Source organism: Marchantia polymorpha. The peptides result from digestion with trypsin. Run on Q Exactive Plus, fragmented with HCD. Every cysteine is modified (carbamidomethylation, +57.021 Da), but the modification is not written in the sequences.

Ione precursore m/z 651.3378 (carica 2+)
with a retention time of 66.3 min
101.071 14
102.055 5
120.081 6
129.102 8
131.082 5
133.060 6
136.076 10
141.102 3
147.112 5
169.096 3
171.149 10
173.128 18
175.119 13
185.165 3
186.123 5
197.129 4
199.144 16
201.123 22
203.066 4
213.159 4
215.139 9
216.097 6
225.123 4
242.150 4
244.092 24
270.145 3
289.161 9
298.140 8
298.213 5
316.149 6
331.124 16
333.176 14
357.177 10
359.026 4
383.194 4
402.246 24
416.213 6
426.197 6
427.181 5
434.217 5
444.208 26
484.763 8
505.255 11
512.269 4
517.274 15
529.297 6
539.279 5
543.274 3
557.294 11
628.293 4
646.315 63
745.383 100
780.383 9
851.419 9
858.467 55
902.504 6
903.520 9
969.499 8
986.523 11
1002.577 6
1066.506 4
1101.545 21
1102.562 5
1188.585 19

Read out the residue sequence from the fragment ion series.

The precursor m/z of 651.3378 at charge 2+ translates to a neutral mass of 1300.661 Da.

y series, C-terminal end first, starting from the mass of water plus a proton (19.018):
y1 175.119: +156.101 = R
y2 289.161: +114.042 = N
y3 402.246: +113.085 = L/I
y4 517.274: +115.028 = D
y5 646.315: +129.041 = E
y6 745.383: +99.068 = V
y7 858.467: +113.084 = L/I
y8 986.523: +128.056 = Q
y9 1101.545: +115.022 = D
y10 1188.585: +87.040 = S
The whole peptide (MH+) lies 113.08 above the last y ion, matching L/I

Here is the b series, read from the N-terminus and starting from a proton (1.007):
b2 201.123: +200.116 = perhaps L/I + S, or T + V (order unknown)
b3 316.149: +115.026 = D
b4 444.208: +128.059 = Q
b5 557.294: +113.086 = L/I

Peptide: LSDQLVEDINR | calculated mass: 1300.662 Da. Caveat: nothing in these steps tells L from I.

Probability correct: 0.99
Fragment ions: immonium Q at 101.071, immonium E at 102.055, a_2 at 173.128, y_1 at 175.119, int. LV-28 at 185.165, b_2 at 201.123, int. SD at 203.066, int. LV at 213.159, int. DQ-28 at 216.097, int. QL at 242.150, int. DQ at 244.092, y_2 at 289.161, b_3-18 at 298.140, b_3 at 316.149, int. SDQ at 331.124, int. DQL at 357.177, y_3 at 402.246, a_4 at 416.213, b_4-18 at 426.197, b_4-17 at 427.181, b_4 at 444.208, y_8-18^2 at 484.763, y_4 at 517.274, a_5 at 529.297, b_5-18 at 539.279, b_5 at 557.294, y_5 at 646.315, y_6 at 745.383, y_7 at 858.467, y_8-17 at 969.499, y_8 at 986.523, y_9 at 1101.545, y_10 at 1188.585